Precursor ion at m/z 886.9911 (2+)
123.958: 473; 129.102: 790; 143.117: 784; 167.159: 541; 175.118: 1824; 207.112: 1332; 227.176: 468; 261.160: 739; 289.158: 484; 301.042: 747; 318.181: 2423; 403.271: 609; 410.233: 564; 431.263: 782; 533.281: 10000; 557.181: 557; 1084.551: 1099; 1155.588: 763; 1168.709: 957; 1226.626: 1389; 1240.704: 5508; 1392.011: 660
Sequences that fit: {"GIFLVAAPSLRDPNFR": "fairly confident"}
Monoisotopic mass: 1771.9733 Da; Taxon: Nitrospira moscoviensis
Explained peaks: 175.118 = y_1; 533.281 = y_4; 318.181 = b_3; 431.263 = b_4; 1240.704 = b_12; 1084.551 = y_9-NH3; 1155.588 = y_10-NH3; 1226.626 = y_11-NH3; 143.117 = a_2; 403.271 = a_4; 261.160 = int. IF

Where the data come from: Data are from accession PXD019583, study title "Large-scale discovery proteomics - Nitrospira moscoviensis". Sample species: Nitrospira moscoviensis. Proteins were cut into peptides with trypsin. Spectrometer: Q Exactive.